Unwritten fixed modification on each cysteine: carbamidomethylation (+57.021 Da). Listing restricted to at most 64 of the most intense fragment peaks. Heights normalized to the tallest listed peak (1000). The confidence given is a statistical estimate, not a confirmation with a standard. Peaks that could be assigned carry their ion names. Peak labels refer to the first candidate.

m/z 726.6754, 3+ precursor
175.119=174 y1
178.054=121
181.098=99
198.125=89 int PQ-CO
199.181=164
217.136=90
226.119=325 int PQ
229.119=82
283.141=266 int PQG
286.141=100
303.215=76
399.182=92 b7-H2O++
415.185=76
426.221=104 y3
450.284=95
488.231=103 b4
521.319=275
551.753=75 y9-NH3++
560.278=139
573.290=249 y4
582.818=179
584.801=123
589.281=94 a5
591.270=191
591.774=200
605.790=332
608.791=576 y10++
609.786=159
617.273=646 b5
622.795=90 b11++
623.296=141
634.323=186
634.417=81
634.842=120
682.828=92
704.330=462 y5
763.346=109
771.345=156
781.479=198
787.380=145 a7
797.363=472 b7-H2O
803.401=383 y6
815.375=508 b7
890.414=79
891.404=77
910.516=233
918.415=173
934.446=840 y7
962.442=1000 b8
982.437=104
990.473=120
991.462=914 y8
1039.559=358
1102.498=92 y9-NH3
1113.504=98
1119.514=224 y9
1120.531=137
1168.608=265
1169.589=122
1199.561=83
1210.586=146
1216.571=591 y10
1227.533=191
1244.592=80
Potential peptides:
- RAEMEPTFPQGMVMFNHR: 99%
PTMs: none; Formula: C94H144N28O26S3; Error: +3.4 ppm; Share of listed intensity explained: 59%; Cleavages seen: 12 of 17; Order not fixed by the main ion series: R1-M4, P6-T7, N16-H17

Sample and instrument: The sample comes from Homo sapiens. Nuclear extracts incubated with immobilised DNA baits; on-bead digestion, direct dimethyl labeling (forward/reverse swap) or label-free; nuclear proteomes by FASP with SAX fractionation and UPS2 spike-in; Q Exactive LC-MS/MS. Sample conditions: treatment: SP1 motif DNA; method: label-free; reduction/alkylation: DTT and iodoacetamide. The digest was prepared with trypsin. The method of fragmentation was HCD.